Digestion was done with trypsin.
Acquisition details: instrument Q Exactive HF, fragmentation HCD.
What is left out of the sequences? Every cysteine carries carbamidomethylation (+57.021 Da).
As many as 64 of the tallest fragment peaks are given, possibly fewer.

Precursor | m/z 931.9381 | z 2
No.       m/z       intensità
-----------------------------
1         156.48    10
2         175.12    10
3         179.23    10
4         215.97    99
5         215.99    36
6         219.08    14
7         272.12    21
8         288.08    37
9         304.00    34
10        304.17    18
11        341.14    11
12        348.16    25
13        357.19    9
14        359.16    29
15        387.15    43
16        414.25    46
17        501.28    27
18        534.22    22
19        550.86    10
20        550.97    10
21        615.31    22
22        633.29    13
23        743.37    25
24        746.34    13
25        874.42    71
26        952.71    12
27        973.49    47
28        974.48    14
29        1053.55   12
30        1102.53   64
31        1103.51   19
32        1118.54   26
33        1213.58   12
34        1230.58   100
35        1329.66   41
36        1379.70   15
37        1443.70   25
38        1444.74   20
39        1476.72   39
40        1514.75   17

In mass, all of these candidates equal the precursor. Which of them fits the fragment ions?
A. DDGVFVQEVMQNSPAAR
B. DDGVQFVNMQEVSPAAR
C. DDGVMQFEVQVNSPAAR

DDGVFVQEVMQNSPAAR, candidate A.

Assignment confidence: 99%
Fragment assignments: [(1230.58, "y11"), (874.42, "y8"), (1102.53, "y10"), (973.49, "y9"), (414.25, "y4"), (387.15, "b4"), (1329.66, "y12"), (1476.72, "y13"), (288.08, "b3"), (359.16, "a4"), (501.28, "y5"), (743.37, "y7"), (534.22, "b5"), (615.31, "y6"), (272.12, "int DGV"), (304.17, "int GVF"), (633.29, "b6"), (1213.58, "y11-NH3"), (175.12, "y1")]